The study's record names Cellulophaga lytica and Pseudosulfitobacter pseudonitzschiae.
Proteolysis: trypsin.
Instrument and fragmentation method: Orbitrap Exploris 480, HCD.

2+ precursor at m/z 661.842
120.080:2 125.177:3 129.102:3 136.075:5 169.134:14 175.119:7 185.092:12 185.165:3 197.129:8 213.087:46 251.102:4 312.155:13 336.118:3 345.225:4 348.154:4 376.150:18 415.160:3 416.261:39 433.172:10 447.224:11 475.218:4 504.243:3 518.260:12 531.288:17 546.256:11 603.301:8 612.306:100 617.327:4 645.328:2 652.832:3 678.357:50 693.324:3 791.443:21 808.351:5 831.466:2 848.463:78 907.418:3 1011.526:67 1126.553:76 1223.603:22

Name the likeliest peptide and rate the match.
VPDYGLFDAGLR
Match probability: 99%

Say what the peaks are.
y1 at 175.119; y3 at 345.225; y4 at 416.261; y5 at 531.288; y6 at 678.357; y7 at 791.443; y8 at 848.463; y9 at 1011.526; y10 at 1126.553; y11 at 1223.603; y11 2+ at 612.306; b2 at 197.129; b3 at 312.155; b4 at 475.218; b6 at 645.328; b8 at 907.418; y11-H2O 2+ at 603.301; a2 at 169.134; a4 at 447.224; a6 at 617.327; precursor-H2O 2+ at 652.832; int. PD-CO at 185.092; int. PD at 213.087; int. DYG at 336.118; int. PDY at 376.150; int. PDYG at 433.172; int. PDYGL at 546.256; int. PDYGLF at 693.324; F immonium at 120.080; Y immonium at 136.075

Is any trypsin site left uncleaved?
None.